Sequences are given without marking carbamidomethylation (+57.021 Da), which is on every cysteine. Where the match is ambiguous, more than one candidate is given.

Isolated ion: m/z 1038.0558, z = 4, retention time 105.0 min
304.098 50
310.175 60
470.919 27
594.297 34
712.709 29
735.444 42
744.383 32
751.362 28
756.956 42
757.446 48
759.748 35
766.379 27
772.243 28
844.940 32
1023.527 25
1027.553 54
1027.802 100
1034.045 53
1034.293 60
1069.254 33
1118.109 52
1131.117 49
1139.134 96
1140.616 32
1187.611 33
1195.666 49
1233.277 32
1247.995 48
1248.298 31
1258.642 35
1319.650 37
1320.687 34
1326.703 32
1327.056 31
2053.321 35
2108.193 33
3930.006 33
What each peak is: -
Top hit: none found

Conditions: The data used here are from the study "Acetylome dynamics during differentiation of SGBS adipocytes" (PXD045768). The sample material stems from Homo sapiens. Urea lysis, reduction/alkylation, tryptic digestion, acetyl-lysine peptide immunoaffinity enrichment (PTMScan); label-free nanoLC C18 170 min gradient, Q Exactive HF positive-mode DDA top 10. Experimental condition: strain: SGBS; material: differentiating adipocytes (cells); treatment: adipogenic differentiation; extract: acetyl-lysine immunoaffinity enriched peptides. The peptides come from proteins digested with trypsin. Note that the instrument was Q Exactive HF.